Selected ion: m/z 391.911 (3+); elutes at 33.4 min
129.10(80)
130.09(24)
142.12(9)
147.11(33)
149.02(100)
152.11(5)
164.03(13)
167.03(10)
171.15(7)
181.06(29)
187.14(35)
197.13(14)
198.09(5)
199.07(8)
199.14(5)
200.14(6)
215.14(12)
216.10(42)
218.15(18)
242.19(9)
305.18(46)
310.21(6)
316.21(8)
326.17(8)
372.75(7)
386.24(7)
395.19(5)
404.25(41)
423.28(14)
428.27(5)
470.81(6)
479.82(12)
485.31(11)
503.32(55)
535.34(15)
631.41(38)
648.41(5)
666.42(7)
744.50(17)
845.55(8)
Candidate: SQLTLKVVSAK
P(correct): 0.99
Elemental formula: C52H96N14O16
Bonds covered: 9 of 10
Protein's organism: Homo sapiens
Measured neutral mass: 1172.711 Da
Marked peaks:
m/z 129.10: y(1)-18
m/z 130.09: y(1)-17
m/z 147.11: y(1)
m/z 171.15: internal VV-28
m/z 187.14: internal LT-28
m/z 197.13: internal LT-18
m/z 198.09: b(2)-18
m/z 199.07: b(2)-17
m/z 199.14: internal VV
m/z 200.14: y(2)-18
m/z 215.14: internal LT
m/z 216.10: b(2)
m/z 218.15: y(2)
m/z 242.19: internal LK
m/z 305.18: y(3)
m/z 316.21: y(6)^2+
m/z 372.75: y(7)^2+
m/z 386.24: precursor-17^3+
m/z 404.25: y(4)
m/z 423.28: y(8)^2+
m/z 470.81: y(9)-18^2+
m/z 479.82: y(9)^2+
m/z 485.31: y(5)-18
m/z 503.32: y(5)
m/z 535.34: y(10)-17^2+
m/z 631.41: y(6)
m/z 744.50: y(7)
m/z 845.55: y(8)

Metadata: Sample source (organism): Homo sapiens. The digestion used trypsin. The peptide ions were fragmented by HCD.